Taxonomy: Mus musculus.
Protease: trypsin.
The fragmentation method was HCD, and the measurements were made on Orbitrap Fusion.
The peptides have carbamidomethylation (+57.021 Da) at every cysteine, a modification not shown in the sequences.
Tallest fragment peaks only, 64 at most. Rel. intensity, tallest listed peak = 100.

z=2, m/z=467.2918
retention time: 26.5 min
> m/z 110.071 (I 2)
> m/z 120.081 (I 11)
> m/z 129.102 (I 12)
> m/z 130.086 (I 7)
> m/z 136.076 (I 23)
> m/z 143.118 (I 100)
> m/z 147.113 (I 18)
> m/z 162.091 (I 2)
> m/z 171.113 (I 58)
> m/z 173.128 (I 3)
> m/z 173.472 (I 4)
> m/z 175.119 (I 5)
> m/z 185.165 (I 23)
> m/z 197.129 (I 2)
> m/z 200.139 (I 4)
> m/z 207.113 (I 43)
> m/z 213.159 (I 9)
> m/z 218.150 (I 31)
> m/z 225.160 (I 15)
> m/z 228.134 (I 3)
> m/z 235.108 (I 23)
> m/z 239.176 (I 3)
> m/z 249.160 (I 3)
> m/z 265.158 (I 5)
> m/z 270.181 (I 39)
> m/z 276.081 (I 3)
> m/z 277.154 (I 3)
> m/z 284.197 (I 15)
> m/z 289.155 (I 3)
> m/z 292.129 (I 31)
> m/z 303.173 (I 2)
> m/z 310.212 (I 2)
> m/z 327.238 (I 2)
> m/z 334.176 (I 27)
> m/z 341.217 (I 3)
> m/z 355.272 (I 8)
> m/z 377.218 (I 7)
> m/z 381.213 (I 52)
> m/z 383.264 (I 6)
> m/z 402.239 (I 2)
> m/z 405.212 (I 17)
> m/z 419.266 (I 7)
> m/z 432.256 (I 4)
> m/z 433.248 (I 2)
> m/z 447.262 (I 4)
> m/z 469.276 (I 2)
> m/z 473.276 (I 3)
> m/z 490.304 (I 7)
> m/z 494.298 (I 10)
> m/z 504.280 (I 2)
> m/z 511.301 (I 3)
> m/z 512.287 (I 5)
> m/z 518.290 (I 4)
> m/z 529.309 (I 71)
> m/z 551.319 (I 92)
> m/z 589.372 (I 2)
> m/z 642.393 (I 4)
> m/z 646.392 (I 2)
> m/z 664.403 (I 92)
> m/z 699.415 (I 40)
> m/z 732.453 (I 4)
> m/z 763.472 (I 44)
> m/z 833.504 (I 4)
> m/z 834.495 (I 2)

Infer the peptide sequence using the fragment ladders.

The neutral mass is 932.569 Da for the 2+ precursor at m/z 467.2918.

Start at 19.018 (water plus a proton) and follow the y series from the C-terminus:
y1 147.113: +128.095 = K
y2 218.150: +71.037 = A
y3 381.213: +163.063 = Y
y4 494.298: +113.085 = L/I
y5 551.319: +57.021 = G
y6 664.403: +113.084 = L/I
y7 763.472: +99.069 = V
Beyond the last y ion, up to the whole peptide (MH+): 170.10 = a mass that would fit A + V, or G + L/I

b ladder as read from the N-terminus, with a proton (1.007) as the base:
b2 171.113: +170.106 = a mass that would fit A + V, or G + L/I
b3 270.181: +99.068 = V
b4 383.264: +113.083 = L/I

These steps get as far as {170.106}VLGLYAK, leaving the gaps open. Leu and Ile weigh the same, so both are written L.

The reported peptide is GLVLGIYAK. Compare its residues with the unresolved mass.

170.106 = GL (calculated 170.106)
Total: 932.570 Da calculated, 932.569 Da from the precursor.

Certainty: very high
Ion assignments: 129.102 (y1-H2O+) | 130.086 (y1-NH3+) | 136.076 (immonium Y) | 143.118 (a2+) | 147.113 (y1+) | 171.113 (b2+) | 185.165 (int(LV-CO)) | 200.139 (y2-H2O+) | 207.113 (int(YA-CO)) | 213.159 (int(LV)) | 218.150 (y2+) | 235.108 (int(YA)) | 249.160 (int(IY-CO)) | 270.181 (b3+) | 277.154 (int(IY)) | 284.197 (int(LGI)) | 334.176 (int(GIY)) | 355.272 (a4+) | 381.213 (y3+) | 383.264 (b4+) | 405.212 (int(GIYA)) | 447.262 (int(LGIY)) | 494.298 (y4+) | 551.319 (y5+) | 664.403 (y6+) | 763.472 (y7+)